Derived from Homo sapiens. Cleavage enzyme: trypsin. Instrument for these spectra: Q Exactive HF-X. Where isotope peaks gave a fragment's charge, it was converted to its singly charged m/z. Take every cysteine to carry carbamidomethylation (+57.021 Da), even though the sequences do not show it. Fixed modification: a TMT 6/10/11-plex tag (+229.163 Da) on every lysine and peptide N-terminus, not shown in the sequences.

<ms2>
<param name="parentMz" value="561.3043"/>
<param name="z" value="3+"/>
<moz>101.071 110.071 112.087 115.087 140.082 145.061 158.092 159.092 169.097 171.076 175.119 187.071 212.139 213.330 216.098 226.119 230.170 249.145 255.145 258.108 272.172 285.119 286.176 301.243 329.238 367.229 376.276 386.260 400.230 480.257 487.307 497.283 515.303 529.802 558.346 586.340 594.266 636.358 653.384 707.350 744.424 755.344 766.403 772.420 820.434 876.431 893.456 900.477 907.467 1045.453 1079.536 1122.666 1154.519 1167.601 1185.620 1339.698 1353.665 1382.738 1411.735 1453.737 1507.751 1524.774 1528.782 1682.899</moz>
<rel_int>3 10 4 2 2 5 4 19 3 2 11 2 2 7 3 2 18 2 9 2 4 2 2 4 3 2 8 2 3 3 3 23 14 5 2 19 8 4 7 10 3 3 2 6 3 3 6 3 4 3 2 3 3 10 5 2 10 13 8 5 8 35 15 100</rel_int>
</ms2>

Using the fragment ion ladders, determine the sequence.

The precursor appears at m/z 561.3043 with charge 3+; its neutral mass is 1680.891 Da.

y ions: C-terminus first, starting mass water plus a proton (19.018):
y1 175.119: +156.101 = R
y2 272.172: +97.053 = P
y 400.230: +128.058 = a mass that would fit Q, or A + G
y 497.283: +97.053 = P
y 653.384: +156.101 = R
y 1167.601: +514.217 = a gap, left open
y 1353.665: +186.064 = a mass that would fit W, or A + D, or E + G
From the final y ion to the whole peptide (MH+): 328.23 = V with the terminal +229.16

b-ion ladder, read starting at the N-terminus, from a single proton (1.007):
b1 329.238: +328.231 = V with the terminal +229.16
b2 386.260: +57.022 = G
b3 515.303: +129.043 = E
b4 586.340: +71.037 = A
b5 772.420: +186.080 = W
b6 900.477: +128.057 = Q
b8 1185.620: +285.143 = a mass that would fit E + R, or V + W
b10 1339.698: +154.078 = a mass that would fit G + P
MH+ - H2O - last b ion: 324.19 = a gap, left open

b 900.477 plus y 653.384 differs from the neutral mass plus two protons by 129.04 = E
b 1339.698 plus y 400.230 differs from the neutral mass plus two protons by 57.02 = G
b 1339.698 plus y 272.172 differs from the neutral mass plus two protons by 71.04 = A

Answer: the peptide is VGEAWQERPGAPR, with calculated mass 1680.890 Da.

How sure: firm
Explained peaks: 175.119 = y1, 272.172 = y2, 400.230 = y4, 497.283 = y5, 249.145 = y5²⁺, 653.384 = y6, 1167.601 = y10, 1353.665 = y12, 329.238 = b1, 386.260 = b2, 515.303 = b3, 586.340 = b4, 772.420 = b5, 900.477 = b6, 1185.620 = b8, 1339.698 = b10, 158.092 = y1-NH3, 255.145 = y2-NH3, 480.257 = y5-NH3, 636.358 = y6-NH3, 893.456 = y8-NH3, 1079.536 = y9-NH3, 301.243 = a1, 487.307 = a3, 558.346 = a4, 744.424 = a5, 226.119 = PGA internal, 258.108 = GEA internal, 101.071 = imm Q, 112.087 = imm R-NH3, 159.092 = imm W, 230.170 = whole tag